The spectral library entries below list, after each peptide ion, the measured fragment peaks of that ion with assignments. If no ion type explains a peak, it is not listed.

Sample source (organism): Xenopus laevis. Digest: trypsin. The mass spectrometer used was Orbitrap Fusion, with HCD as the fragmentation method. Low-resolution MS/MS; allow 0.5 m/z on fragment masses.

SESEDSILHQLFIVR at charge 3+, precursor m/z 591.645
mass=175.1, I=18, id=y1+
mass=189.0, I=100, id=a2+
mass=217.0, I=72, id=b2+
mass=370.2, I=17, id=y3-NH3+
mass=415.2, I=19, id=b4-H2O+
mass=456.8, I=35, id=y7++
mass=513.4, I=39, id=y8++
mass=613.6, I=35, id=y10++
mass=647.4, I=57, id=y5+
mass=648.3, I=14, id=y5+ M+1
mass=670.9, I=40, id=y11++
mass=726.6, I=18, id=y12-H2O++
mass=775.5, I=54, id=y6+
mass=779.0, I=64, id=y13++
mass=912.4, I=65, id=y7+
mass=913.4, I=32, id=y7+ M+1
mass=1025.6, I=31, id=y8+
mass=1026.4, I=17, id=y8+ M+1
mass=1138.7, I=6, id=y9+
Estimated probability: 99%

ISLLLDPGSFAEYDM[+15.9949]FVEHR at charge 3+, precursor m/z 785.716
mass=173.1, I=40, id=a2+
mass=175.1, I=18, id=y1+
mass=183.1, I=10, id=b2-H2O+
mass=201.1, I=40, id=b2+
mass=296.2, I=62, id=b3-H2O+
mass=312.1, I=31, id=y2+
mass=314.1, I=27, id=b3+
mass=409.3, I=7, id=b4-H2O+
mass=427.2, I=20, id=b4+
mass=428.1, I=7, id=b4+ M+1
mass=441.1, I=24, id=y3+
mass=442.1, I=9, id=y3+ M+1
mass=540.3, I=11, id=y4+
mass=687.4, I=9, id=y5+
mass=764.8, I=8, id=y12-H2O++
mass=842.3, I=17, id=y14-NH3++ or y14-H2O++
mass=851.1, I=100, id=y14++
mass=908.8, I=16, id=y15++ or b16++
mass=949.3, I=11, id=y7+
mass=950.4, I=8, id=y7+ M+1
mass=965.4, I=7, id=y16++
mass=1112.4, I=15, id=y8+
mass=1113.4, I=13, id=y8+ M+1
mass=1241.5, I=7, id=y9+
mass=1312.5, I=13, id=y10+
Estimated probability: 99%